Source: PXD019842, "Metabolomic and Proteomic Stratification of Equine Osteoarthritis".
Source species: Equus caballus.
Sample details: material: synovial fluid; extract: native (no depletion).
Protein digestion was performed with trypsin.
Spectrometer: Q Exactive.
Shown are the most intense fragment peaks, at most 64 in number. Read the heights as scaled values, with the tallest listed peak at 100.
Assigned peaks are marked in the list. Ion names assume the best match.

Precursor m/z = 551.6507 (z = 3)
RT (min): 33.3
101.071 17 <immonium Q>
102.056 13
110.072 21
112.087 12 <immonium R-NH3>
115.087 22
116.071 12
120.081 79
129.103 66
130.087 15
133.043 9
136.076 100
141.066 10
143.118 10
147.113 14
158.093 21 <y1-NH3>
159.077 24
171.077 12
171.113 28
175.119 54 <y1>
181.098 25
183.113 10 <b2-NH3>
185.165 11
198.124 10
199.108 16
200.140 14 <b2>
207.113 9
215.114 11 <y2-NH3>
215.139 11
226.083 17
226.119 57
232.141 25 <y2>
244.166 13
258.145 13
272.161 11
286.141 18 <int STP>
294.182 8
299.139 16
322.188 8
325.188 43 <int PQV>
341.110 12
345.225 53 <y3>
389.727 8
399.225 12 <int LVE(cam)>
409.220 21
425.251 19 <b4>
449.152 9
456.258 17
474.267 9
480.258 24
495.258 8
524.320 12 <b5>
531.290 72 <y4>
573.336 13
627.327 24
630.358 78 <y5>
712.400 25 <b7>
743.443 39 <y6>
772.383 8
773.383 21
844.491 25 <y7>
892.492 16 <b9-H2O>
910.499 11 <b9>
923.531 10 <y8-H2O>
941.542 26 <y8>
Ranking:
* KAPQVSTPTLVE(cam)IGR | 75%
Neutral mass: 1651.930 Da